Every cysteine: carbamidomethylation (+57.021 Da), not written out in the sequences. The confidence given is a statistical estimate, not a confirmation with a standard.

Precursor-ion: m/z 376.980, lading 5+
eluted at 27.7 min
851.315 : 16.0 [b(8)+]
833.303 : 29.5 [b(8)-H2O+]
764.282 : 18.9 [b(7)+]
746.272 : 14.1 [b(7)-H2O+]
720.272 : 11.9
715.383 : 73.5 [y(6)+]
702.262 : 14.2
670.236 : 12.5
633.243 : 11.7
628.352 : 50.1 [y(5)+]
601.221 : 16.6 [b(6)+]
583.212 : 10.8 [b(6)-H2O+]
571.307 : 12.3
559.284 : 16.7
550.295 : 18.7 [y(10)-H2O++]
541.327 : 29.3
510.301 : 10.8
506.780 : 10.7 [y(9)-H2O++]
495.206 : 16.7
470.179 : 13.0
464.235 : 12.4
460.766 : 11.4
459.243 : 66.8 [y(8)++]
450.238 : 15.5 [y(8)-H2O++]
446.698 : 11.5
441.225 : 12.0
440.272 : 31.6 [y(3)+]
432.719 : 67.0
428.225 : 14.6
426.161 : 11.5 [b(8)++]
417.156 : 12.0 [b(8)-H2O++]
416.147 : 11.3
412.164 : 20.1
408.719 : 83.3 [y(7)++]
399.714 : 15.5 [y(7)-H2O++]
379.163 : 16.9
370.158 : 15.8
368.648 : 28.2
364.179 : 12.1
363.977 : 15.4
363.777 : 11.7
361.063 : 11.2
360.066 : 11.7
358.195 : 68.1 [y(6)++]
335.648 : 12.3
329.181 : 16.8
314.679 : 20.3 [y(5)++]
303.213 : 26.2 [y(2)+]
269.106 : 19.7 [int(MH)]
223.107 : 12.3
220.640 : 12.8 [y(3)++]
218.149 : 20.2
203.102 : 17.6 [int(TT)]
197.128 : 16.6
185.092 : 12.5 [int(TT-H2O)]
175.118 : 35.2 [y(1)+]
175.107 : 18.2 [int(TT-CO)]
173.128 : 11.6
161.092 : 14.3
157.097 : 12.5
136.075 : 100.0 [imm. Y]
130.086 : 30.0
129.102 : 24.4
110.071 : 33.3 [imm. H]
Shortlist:
#1 MMHGGSYSLTTSSTHKR, 0.99
Mods: none
Formula: C77H125N25O26S2
Monoisotopic mass: 1879.8669 Da
Intensity explained: 59%
Bond coverage: 10 of 16
Neutral mass: 1879.864 Da

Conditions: The sample is from Homo sapiens. Proteolysis: trypsin. Fragmentation: HCD.